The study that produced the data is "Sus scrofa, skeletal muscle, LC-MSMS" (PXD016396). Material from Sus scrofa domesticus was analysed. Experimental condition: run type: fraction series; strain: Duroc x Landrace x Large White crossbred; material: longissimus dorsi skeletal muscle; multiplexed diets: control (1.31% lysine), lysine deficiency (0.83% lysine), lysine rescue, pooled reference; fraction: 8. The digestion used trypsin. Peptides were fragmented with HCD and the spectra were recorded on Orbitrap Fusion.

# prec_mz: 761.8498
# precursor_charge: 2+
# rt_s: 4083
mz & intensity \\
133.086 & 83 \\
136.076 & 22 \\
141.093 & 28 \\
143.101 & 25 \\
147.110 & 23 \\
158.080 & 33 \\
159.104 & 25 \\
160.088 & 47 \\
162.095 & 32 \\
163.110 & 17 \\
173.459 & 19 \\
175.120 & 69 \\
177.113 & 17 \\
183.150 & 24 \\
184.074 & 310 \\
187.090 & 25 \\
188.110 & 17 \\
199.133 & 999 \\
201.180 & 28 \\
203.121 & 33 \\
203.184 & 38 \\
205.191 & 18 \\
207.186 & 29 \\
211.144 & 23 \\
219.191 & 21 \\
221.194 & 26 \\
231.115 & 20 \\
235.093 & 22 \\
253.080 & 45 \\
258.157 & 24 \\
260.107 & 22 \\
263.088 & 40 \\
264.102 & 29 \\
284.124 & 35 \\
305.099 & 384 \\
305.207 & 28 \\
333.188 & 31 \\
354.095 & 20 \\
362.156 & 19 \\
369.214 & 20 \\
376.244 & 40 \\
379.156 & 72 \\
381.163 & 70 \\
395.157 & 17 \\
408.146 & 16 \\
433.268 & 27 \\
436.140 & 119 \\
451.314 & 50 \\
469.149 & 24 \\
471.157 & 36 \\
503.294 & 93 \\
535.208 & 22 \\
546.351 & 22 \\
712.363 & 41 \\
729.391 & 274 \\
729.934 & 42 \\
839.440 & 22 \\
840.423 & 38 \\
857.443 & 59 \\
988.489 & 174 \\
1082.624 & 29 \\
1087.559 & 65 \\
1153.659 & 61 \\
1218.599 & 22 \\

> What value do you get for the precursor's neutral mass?
The calculation (m/z − 1.00728) × 2 returns 1521.685 Da.

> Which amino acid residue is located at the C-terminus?
Residue: arginine (R).

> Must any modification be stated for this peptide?
Modified: yes (acetylation on the N-terminus).

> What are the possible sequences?
[Acetyl]-MMMVMQPEGLGTR
Posterior probability: 0.99
Could also be: none found

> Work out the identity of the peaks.
305.099 = b(2) | 729.391 = y(7) | 988.489 = y(9) | 436.140 = b(3) | 503.294 = y(5) | 175.120 = y(1) | 1087.559 = y(10) | 857.443 = y(8) | 712.363 = y(7)-NH3 | 840.423 = y(8)-NH3 | 284.124 = int(PEG) | 333.188 = y(3) | 258.157 = y(2)-H2O | 839.440 = y(8)-H2O | 1218.599 = y(11) | 535.208 = b(4) | 362.156 = int(MMV) | 408.146 = a(3)

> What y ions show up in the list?
y1, y3, y5, y7, y8, y9, y10 and y11.